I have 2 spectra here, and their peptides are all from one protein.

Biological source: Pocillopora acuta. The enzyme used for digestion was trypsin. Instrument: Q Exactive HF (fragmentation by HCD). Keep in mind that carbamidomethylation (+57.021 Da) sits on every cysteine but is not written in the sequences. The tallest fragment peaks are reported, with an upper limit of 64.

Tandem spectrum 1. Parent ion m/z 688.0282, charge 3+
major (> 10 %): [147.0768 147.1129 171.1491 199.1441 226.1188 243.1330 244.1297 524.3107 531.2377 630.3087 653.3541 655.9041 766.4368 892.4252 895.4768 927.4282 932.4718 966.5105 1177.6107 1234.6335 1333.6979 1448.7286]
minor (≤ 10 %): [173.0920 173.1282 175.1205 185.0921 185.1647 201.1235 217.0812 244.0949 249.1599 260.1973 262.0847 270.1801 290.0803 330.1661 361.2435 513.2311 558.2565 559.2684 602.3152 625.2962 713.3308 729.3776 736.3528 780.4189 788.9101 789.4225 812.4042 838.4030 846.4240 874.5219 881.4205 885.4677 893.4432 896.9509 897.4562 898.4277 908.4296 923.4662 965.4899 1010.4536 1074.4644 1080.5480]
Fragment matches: y(1) +K at 147.1129 | y(2) +I at 260.1973 | y(3) +T at 361.2435 | y(4) +Y at 524.3107 | y(5) +E at 653.3541 | y(6) +L at 766.4368 | y(7) +E at 895.4768 | y(8) +A at 966.5105 | y(9) +N at 1080.5480 | y(10) +P at 1177.6107 | y(11) +G at 1234.6335 | y(12) +V at 1333.6979 | y(13) +D at 1448.7286 | y(14)++ +K at 788.9101 | y(15)++ +D at 846.4240 | y(16)++ +T at 896.9509 | y(17)++ +A at 932.4718 | b(2) +VV at 199.1441 | b(3) +A at 270.1801 | b(7) at 729.3776 | b(9) +VG at 885.4677 | y(17)-H2O++ at 923.4662 | b(10)-NH3 at 965.4899 | a(2) at 171.1491 | internal AT at 173.0920 | internal TD at 217.0812 | internal EL at 243.1330 | internal DK at 244.1297 | y(16)++ 13C at 897.4562
ID: VVATDKDVGPNAELEYTIK
P(correct): 0.99

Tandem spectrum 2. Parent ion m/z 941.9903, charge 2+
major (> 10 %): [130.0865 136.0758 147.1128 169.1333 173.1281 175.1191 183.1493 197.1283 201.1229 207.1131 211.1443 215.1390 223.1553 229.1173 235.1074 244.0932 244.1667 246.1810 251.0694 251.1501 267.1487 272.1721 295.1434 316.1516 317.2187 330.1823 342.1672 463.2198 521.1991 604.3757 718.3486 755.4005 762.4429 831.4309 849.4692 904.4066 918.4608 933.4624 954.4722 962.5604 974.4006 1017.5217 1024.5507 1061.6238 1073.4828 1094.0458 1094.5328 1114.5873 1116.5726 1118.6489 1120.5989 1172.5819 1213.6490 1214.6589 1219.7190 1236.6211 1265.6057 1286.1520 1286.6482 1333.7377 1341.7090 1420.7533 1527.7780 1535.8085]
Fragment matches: y(1) +K at 147.1128 | y(2) +V at 246.1810 | y(3) +A at 317.2187 | y(6) +SSL at 604.3757 | y(8) +SA at 762.4429 | y(9) +S at 849.4692 | y(10) +L at 962.5604 | y(11) +V at 1061.6238 | y(12) +G at 1118.6489 | y(14) +NT at 1333.7377 | y(15) +S at 1420.7533 | y(16) +D at 1535.8085 | b(2) +FS at 235.1074 | b(4) +LD at 463.2198 | y(1)-NH3 at 130.0865 | b(3)-H2O at 330.1823 | b(9)-NH3 at 904.4066 | a(2) at 207.1131 | prec-NH3++ at 933.4624 | internal SLD at 316.1516
ID: FSLDSNTGVLSSASSLAVK
P(correct): 0.99

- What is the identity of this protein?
  Uncharacterized protein (PMEA_00028557, A0AAU9VZM7, Pocillopora meandrina).